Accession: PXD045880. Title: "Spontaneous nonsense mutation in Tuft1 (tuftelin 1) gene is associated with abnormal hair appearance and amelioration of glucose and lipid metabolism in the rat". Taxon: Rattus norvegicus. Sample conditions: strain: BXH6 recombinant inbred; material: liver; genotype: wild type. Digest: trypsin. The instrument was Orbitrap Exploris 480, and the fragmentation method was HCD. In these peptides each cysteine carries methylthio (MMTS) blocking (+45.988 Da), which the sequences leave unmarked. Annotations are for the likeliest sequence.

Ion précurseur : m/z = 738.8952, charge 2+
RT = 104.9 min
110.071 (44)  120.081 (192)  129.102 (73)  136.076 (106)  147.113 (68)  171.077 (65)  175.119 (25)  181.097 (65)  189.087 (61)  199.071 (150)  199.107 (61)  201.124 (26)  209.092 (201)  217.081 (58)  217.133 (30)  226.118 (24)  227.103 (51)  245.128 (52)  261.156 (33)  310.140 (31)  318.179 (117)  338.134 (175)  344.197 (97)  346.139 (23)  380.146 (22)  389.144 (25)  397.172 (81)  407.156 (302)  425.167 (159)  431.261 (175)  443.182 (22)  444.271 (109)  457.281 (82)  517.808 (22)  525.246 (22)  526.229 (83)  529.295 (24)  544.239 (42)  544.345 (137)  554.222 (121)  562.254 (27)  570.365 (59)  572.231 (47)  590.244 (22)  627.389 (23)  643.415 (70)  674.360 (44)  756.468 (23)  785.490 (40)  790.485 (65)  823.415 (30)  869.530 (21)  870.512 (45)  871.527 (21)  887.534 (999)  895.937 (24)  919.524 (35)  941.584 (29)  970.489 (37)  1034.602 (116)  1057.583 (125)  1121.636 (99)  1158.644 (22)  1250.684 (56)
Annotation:
imm(F): 120.081
y1-H2O: 129.102
y1: 147.113
int. ES-CO: 189.087
int. ES-H2O: 199.071
a2: 199.107
b2-H2O: 209.092
int. ES: 217.081
int. FP-CO: 217.133
b2: 227.103
int. FP: 245.128
y2: 261.156
y3: 318.179
b3-H2O: 338.134
int. PFV: 344.197
b4-H2O: 425.167
y4: 431.261
b4: 443.182
y8^2: 444.271
int. PFVI: 457.281
y9^2: 517.808
y5: 544.345
a5: 562.254
int. PFVIL: 570.365
b5-H2O: 572.231
b5: 590.244
int. PFVILG: 627.389
y6: 643.415
y7: 790.485
y8-NH3: 870.512
y8: 887.534
y9: 1034.602
y10: 1121.636
y11: 1250.684
Peptide call: EPESFPFVILGNK - 0.99
Chemical formula: C70H105N15O20 | Monoisotopic mass: 1475.7660 Da | Precursor error: +6.6 ppm | Backbone bonds with an ion: 11 of 12 | Protein match: Ras-related protein Rab-9A (Rab9a, Q99P75) | Residues: 113-125 | Order not fixed by the main ion series: E1-P2